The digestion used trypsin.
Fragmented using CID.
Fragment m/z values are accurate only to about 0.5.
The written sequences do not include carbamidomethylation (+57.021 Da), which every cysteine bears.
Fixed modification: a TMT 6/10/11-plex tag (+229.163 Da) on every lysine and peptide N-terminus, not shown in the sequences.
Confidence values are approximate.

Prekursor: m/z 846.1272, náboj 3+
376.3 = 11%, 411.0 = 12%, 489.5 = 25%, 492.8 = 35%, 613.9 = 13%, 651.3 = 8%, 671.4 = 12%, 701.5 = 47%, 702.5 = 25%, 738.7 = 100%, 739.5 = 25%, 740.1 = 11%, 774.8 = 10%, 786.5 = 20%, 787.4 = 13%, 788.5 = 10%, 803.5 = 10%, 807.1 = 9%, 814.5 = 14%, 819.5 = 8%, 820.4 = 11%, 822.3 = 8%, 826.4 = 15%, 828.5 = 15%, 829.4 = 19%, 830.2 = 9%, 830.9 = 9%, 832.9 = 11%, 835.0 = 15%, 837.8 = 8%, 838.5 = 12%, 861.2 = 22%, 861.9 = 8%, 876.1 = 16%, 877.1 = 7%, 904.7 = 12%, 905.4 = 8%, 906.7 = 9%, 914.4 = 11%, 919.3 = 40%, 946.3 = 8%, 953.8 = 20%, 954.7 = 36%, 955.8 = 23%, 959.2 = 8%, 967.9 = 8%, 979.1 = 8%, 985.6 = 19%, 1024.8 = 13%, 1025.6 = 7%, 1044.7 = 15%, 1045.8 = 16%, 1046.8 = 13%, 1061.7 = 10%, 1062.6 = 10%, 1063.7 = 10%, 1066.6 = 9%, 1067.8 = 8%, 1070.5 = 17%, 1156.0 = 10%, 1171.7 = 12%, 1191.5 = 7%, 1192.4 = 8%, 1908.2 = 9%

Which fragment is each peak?
  701.5 y4
  702.5 y4+i
  489.5 y2
  786.5 b5
  985.6 b7
  876.1 y14^2
  1024.8 b17^2
  787.4 b5+i
  671.4 b4
  1171.7 b9
  838.5 y5
  376.3 y1
  1066.6 y7
  651.3 b10^2

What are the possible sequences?
1. QSLLDAQADEAVLDHPDLK: 99%

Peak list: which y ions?
y1, y2, y4, y5, y7 and y14.